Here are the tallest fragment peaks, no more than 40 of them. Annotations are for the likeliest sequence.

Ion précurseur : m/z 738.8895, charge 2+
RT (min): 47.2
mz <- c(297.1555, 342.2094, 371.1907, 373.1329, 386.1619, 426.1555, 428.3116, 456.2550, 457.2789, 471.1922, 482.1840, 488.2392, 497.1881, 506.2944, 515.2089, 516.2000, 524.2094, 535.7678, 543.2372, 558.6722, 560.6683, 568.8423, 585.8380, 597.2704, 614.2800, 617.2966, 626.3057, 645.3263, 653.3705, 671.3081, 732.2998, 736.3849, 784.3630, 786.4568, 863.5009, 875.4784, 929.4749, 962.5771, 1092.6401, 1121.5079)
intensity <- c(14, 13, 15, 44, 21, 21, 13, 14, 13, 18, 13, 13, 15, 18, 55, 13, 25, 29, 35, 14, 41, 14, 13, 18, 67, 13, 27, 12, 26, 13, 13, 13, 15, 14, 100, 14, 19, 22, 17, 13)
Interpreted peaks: 506.2944 is y4, 653.3705 is y5 +F, 863.5009 is y7 +PI, 962.5771 is y8 +V, 386.1619 is b5, 515.2089 is b6 +E, 614.2800 is b7 +V, 373.1329 is DGAE internal, 457.2789 is VPIF internal
Peptide call: AADGAEVPIFVLM[Oxidation]K
Match confidence: 90%
Competing matches: n/a
PTMs: oxidation on M13
Calculated monoisotopic mass: 1475.7694 Da
Mass error: -3.4 ppm
Explained intensity: 41%
From protein: Protease II PtrB (ptrB, A0A0H3C724)
Neutral mass: 1475.764 Da
Order not shown by the fragments: A1-A5, P8-I9, V11-K14

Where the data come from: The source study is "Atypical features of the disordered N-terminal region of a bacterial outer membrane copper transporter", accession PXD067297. Species of origin: Caulobacter vibrioides NA1000. The sample: strain: NA1000; medium: PYE. The digesting enzyme was trypsin. MS/MS acquired on timsTOF Pro.